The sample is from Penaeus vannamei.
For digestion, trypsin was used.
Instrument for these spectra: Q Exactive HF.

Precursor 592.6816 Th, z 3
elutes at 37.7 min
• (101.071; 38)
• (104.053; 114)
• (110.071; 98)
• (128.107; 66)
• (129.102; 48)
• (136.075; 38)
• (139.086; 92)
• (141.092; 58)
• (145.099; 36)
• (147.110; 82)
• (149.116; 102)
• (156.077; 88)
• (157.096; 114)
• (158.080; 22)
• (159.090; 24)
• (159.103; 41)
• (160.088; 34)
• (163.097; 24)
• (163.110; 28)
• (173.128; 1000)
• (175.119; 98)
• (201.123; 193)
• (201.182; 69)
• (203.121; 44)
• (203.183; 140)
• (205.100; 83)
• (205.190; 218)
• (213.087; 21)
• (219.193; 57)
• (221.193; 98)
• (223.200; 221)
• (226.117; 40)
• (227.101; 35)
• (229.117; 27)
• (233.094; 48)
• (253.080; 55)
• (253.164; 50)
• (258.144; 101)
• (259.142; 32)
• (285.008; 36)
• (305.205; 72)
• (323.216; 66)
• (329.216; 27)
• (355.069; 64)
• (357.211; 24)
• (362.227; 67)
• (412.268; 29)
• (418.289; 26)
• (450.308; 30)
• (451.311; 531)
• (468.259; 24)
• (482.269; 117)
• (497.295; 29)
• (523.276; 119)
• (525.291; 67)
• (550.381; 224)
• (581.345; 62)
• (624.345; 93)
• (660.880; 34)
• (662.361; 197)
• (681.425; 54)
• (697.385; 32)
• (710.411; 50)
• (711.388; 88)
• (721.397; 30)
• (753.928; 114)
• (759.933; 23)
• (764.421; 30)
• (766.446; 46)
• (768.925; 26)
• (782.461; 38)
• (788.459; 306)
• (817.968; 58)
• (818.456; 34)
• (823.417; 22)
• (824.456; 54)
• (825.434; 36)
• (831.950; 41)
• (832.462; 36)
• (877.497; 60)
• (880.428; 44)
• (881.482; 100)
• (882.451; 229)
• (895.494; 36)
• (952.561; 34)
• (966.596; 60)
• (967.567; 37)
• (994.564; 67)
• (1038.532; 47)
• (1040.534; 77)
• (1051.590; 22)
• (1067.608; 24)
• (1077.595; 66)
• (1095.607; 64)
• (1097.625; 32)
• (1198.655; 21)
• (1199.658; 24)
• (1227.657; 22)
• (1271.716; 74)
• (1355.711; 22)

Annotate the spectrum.
451.311 y1+ +K(+304.21) | 550.381 y2+ +V | 681.425 y3+ +M | 782.461 y4+ +T | 952.561 y6+ +GI | 1067.608 y7+ +D | 660.880 y9++ +RP | 710.411 y10++ +V | 759.933 y11++ +V | 788.459 y12++ +G | 201.123 b2+ +SI | 258.144 b3+ +G | 357.211 b4+ +V | 824.456 b8+ | 881.482 b9+ +G | 994.564 b10+ +I | 1095.607 b11+ +T | 525.291 y7-H2O++ | 1077.595 b11-H2O+ | 173.128 a2+ | 329.216 a4+ | 104.053 imm. M

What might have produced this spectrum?
SIGVVRPDGITMVK(+304.21), confident

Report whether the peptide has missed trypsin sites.
No missed cleavages.

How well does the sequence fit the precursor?
theoretical_mz=592.6833; error=-2.9 ppm.

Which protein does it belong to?
Alpha-mannosidase (C7M84_021358, A0A3R7QZR3), residues 643 to 656.